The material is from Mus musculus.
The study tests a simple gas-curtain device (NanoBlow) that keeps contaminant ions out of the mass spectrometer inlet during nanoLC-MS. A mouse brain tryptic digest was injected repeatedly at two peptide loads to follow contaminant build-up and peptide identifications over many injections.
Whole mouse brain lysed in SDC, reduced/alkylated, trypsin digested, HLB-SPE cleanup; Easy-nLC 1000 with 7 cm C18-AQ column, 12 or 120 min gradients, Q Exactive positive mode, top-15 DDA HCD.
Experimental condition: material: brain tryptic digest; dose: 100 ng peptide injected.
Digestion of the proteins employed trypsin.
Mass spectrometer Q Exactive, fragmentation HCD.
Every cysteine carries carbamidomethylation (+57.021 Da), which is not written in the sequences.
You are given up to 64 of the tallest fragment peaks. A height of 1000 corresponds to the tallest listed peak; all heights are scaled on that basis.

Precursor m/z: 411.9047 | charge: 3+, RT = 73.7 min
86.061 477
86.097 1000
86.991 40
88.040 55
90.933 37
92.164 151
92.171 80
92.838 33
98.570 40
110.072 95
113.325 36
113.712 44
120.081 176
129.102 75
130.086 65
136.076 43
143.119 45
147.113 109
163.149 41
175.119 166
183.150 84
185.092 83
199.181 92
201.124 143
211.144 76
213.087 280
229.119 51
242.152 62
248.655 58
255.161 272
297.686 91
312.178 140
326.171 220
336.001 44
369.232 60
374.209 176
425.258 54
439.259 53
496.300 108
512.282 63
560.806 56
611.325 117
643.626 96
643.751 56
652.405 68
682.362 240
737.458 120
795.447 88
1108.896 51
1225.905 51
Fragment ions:
175.119  y1 +R
312.178  y2 +H
425.258  y3 +L
496.300  y4 +A
248.655  y4^2
611.325  y5 +D
682.362  y6 +A
795.447  y7 +I
512.282  y9^2 +DL
560.806  y10^2 +P
374.209  y10^3
211.144  b2 +LP
326.171  b3 +D
439.259  b4 +L
183.150  a2
185.092  PD-28 internal
201.124  DL-28 internal
213.087  PD internal
229.119  DL internal
86.097  imm L/I
88.040  imm D
110.072  imm H
Candidate: LPDLIADALHR (very strong, 99%)
Mods: none
Elemental formula: C55H92N16O16
Monoisotopic mass: 1232.6877 Da
Precursor error: +3.7 ppm
Bond coverage: 10 of 10
Neutral mass: 1232.692 Da